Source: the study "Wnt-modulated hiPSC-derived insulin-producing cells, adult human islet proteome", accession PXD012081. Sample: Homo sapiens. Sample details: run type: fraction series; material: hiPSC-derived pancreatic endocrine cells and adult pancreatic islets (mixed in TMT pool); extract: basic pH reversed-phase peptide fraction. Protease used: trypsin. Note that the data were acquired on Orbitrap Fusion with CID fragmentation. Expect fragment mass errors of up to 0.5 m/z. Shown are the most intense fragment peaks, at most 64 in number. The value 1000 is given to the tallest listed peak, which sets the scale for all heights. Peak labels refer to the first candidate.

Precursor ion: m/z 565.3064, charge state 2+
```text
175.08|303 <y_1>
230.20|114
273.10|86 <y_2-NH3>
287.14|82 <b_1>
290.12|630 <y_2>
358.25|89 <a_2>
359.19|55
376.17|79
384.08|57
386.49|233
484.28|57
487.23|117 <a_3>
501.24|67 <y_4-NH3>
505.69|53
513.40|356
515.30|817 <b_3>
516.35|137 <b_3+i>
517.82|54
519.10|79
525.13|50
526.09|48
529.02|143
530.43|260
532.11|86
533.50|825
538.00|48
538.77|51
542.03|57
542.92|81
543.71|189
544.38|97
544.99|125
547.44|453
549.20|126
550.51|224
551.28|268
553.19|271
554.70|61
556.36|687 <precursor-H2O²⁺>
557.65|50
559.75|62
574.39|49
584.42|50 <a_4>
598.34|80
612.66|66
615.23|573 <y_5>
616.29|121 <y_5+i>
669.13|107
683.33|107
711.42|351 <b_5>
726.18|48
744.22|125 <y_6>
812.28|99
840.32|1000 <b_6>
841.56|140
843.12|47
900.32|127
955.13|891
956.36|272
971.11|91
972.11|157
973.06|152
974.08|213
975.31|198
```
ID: [+229.1629]-GVEPVEDR (0.99)
Formula: C45[13C]4H81N12[15N]O17; Precursor error: +0.4 ppm; Matched intensity: 41%; Cleavages seen: 6 of 7; Protein match: FRAS1-related extracellular matrix protein 2 (FREM2, Q5SZK8); Residues: 1155-1162; Taxon: Homo sapiens; Observed mass: 1128.598 Da; Order not shown by the fragments: P4-V5